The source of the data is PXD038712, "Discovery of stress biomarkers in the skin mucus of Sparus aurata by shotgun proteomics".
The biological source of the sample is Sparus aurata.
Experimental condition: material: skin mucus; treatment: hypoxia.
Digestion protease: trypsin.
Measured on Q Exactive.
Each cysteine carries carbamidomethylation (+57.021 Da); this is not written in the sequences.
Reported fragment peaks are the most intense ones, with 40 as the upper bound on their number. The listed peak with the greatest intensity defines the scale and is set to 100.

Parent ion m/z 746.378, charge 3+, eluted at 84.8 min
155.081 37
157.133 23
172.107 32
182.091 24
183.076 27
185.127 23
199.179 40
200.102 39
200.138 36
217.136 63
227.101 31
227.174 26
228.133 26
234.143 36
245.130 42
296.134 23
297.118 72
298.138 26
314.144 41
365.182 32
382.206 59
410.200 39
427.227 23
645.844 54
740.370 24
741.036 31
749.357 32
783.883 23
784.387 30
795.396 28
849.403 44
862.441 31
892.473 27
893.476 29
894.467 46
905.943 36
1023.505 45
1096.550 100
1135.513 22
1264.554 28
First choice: QANIIMLDQNPHIQQQMSK
Match probability: 0.99
Modifications: none; Formula: C94H157N29O30S2; Matched intensity: 65%; Backbone bonds with an ion: 10 of 18; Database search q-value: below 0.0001; Source protein: Metalloendopeptidase (LOC115566826, A0A671WIS2); Organism: Sparus aurata; Stretches of unproven order: Q1-A2, L7-N10, P11-H12, S18-K19
Annotated peaks:
172.107: a2
182.091: b2-H2O
183.076: b2-NH3
199.179: internal II-CO
200.102: b2
200.138: internal NI-CO
217.136: internal IM-CO
227.174: internal II
228.133: internal NI
234.143: y2
245.130: internal IM
296.134: b3-H2O
297.118: b3-NH3
314.144: b3
365.182: y3
410.200: b4-NH3
427.227: b4
740.370: parent-H2O³⁺
749.357: y6
783.883: y13²⁺
784.387: y13²⁺ 13C
849.403: y14²⁺
862.441: y7
905.943: y15²⁺
1096.550: y9